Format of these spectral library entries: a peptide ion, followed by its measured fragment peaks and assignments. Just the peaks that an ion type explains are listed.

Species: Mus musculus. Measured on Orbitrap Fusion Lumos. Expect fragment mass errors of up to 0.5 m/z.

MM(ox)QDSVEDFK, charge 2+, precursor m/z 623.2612
m=129.09 i=296 [y1-H2O],
m=147.18 i=380 [y1],
m=276.18 i=169 [y2-H2O],
m=279.11 i=246 [b2],
m=294.21 i=999 [y2],
m=391.17 i=118 [y3-H2O],
m=409.19 i=246 [y3],
m=410.21 i=75 [y3 M+1],
m=520.22 i=102 [y4-H2O],
m=538.25 i=262 [y4],
m=539.11 i=71 [y4 M+1],
m=637.36 i=117 [y5],
m=724.31 i=251 [y6],
m=725.28 i=98 [y6 M+1],
m=839.32 i=245 [y7],
m=840.24 i=123 [y7 M+1],
m=949.43 i=63 [y8-H2O],
m=950.40 i=309 [y8-NH3],
m=951.40 i=124 [y8-NH3 M+1],
m=967.40 i=187 [y8],
m=968.37 i=77 [y8 M+1]
Confidence: 90%
Other candidates: M(ox)MQDSVEDFK (10%)